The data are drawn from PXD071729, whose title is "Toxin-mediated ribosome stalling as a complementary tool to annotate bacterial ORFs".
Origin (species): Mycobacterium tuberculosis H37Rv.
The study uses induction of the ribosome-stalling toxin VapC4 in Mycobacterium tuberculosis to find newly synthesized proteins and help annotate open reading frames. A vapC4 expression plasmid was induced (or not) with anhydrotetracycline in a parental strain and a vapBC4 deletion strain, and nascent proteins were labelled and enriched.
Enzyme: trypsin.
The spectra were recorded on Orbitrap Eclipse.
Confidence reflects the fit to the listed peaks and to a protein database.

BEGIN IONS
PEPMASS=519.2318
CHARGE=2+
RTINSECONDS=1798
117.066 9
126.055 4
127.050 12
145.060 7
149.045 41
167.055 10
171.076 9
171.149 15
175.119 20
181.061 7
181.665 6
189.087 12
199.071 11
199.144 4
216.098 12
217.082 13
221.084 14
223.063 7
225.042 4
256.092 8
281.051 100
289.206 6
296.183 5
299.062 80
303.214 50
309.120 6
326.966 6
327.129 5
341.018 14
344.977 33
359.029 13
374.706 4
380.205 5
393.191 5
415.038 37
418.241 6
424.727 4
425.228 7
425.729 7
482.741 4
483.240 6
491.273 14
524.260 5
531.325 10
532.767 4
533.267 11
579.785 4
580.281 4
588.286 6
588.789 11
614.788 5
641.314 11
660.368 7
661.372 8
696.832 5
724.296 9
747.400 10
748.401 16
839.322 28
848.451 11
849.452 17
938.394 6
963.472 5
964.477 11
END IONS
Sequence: VVDESDMSR (probable, 90%)
Calculated monoisotopic mass: 1036.4495 Da | Share of listed intensity explained: 10% | Cleavages seen: 5 of 8 | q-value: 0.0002 | Protein match: Dimethylallyltranstransferase (grcC2, O05572) | Order not shown by the fragments: E4-D6, M7-S8
Peak identities: 171.149 (a2), 175.119 (y1), 199.144 (b2), 393.191 (y3), 724.296 (y6), 839.322 (y7), 938.394 (y8)
Further peaks fit a co-eluting peptide: GSESQTDTSELDKR (3+, m/z 518.24): 145.060 (b2), 303.214 (y2), 418.241 (y3), 531.325 (y4), 660.368 (y5), 747.400 (y6), 848.451 (y7), 963.472 (y8)